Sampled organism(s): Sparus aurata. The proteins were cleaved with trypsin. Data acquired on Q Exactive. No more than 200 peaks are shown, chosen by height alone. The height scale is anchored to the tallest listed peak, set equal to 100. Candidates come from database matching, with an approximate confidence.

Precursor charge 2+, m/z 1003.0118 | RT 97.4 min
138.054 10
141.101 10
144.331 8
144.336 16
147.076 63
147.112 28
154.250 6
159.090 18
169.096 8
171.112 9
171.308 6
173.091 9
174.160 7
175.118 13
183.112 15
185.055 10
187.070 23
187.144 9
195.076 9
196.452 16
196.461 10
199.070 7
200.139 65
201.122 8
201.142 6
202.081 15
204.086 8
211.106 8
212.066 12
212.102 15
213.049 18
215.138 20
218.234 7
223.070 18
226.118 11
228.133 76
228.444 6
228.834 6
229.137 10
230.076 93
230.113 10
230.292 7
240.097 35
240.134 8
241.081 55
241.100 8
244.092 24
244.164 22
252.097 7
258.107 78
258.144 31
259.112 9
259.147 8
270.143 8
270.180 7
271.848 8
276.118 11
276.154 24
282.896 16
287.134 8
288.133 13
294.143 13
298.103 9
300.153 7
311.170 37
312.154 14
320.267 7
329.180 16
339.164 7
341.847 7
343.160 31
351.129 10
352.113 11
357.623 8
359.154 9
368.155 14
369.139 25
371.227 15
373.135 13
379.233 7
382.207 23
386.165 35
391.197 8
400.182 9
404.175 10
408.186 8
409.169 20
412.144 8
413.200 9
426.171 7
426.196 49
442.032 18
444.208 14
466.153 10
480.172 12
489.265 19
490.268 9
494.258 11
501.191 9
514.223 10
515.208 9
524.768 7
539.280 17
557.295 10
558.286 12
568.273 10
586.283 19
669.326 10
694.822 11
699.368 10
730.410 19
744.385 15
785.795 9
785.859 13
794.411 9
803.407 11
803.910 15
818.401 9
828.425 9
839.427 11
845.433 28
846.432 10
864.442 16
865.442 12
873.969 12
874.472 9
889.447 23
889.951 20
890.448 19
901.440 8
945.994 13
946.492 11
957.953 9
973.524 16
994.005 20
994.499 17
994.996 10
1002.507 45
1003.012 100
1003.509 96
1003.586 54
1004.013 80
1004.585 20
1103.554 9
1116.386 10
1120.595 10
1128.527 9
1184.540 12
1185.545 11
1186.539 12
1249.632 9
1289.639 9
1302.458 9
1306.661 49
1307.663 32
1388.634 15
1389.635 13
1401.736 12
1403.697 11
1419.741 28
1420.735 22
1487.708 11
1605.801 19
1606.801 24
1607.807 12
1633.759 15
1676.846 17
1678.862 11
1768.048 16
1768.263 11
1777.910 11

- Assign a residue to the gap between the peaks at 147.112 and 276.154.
  The step is 129.042; glutamate (E) has residue mass 129.043 and matches it.

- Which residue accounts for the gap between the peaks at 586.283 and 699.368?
  Taking the difference yields 113.085, in agreement with leucine or isoleucine (L/I), residue mass 113.084.

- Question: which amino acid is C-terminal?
  Lysine, symbol K.

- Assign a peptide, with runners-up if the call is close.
  1. NLTAGELGEFKDQLNVEK (firm)

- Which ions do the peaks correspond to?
  y1 (147.112), y2 (276.154), y4 (489.265), y6 (730.410), y7 (845.433), y8 (973.524), y9 (1120.595), y10 (1249.632), y11 (1306.661), y12 (1419.741), y14 (1605.801), y14²⁺ (803.407), y15 (1676.846), y16 (1777.910), y16²⁺ (889.447), y17²⁺ (945.994), b2 (228.133), b3 (329.180), b6 (586.283), b7 (699.368), y2-H2O (258.144), y11-NH3 (1289.639), y12-H2O (1401.736), y14-H2O²⁺ (794.411), b2-NH3 (211.106), b3-H2O (311.170), b3-NH3 (312.154), b4-H2O (382.207), b6-H2O (568.273), a2 (200.139), a6 (558.286), precursor-H2O²⁺ (994.005), precursor²⁺ (1003.012), int. TAG-H2O (212.102), int. TAG (230.113), int. AGE-H2O (240.097), int. AGE (258.107), int. GEL (300.153), int. TAGE (359.154), int. FKD (391.197), a2 iso1 (201.142), b2 iso1 (229.137), int. AGE-H2O iso1 (241.100), int. AGE iso1 (259.112), y2-H2O iso1 (259.147), y4 iso1 (490.268), y14²⁺ iso1 (803.910), y7 iso1 (846.432), y16²⁺ iso1 (889.951), y16²⁺ iso2 (890.448), y17²⁺ iso1 (946.492), precursor-H2O²⁺ iso1 (994.499), precursor-H2O²⁺ iso2 (994.996), precursor²⁺ iso1 (1003.509), precursor²⁺ iso2 (1004.013), y11 iso1 (1307.663), y12 iso1 (1420.735), y14 iso1 (1606.801), y14 iso2 (1607.807)
Apparently also in the isolation window: DNLTLWTSDHAC[Carbamidomethyl]EEGEGGEGGEEQQEQ (3+), giving y1 (147.076), b2 (230.076), y2 (276.118), b3 (343.160), y3 (404.175), b4 (444.208), b5 (557.295)